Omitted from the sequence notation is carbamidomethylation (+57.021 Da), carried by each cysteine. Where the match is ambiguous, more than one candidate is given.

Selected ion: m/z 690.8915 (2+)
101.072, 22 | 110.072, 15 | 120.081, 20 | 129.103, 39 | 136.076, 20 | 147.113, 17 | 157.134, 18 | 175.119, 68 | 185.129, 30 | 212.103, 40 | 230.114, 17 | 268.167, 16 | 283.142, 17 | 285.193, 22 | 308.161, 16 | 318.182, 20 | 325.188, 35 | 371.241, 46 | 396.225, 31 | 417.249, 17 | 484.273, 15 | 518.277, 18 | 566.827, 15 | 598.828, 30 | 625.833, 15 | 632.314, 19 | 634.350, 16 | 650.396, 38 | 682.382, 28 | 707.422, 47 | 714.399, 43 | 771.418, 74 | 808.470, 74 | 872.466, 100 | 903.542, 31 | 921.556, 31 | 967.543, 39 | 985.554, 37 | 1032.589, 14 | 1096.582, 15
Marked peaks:
immonium Q: 101.072
a2: 157.134
y1: 175.119
b2: 185.129
internal T[Dehydrated]Q: 212.103
b3: 268.167
internal AT[Dehydrated]Q: 283.142
internal T[Dehydrated]QL: 325.188
y3: 371.241
b4: 396.225
y9-H2O^2: 484.273
y4: 518.277
y11-CH4SO^2: 566.827
y11^2: 598.828
y12-NH3^2: 625.833
y12^2: 634.350
y6-CH4SO: 650.396
p-NH3^2: 682.382
y7-CH4SO: 707.422
y6: 714.399
y7: 771.418
y8-CH4SO: 808.470
y8: 872.466
y9-CH4SO: 921.556
y9-H2O: 967.543
y9: 985.554
y10-NH3: 1096.582
Peptide call: LAT[Dehydrated]QLTGPVM[Oxidation]PVR (fairly confident)
Modified residues: dehydration on T3 and oxidation on M10
Calculated monoisotopic mass: 1379.7595 Da
Precursor mass error: +6.5 ppm
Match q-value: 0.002
Source protein: Large ribosomal subunit protein eL13 (RPL13, P26373)
Residues: 146-158
Species: Homo sapiens
Stretches of unproven order: P8-V9, P11-V12

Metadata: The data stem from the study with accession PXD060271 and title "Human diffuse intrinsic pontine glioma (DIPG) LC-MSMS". The biological source of the sample is Homo sapiens. Digestion was done with trypsin. Run on Q Exactive HF, fragmented with HCD.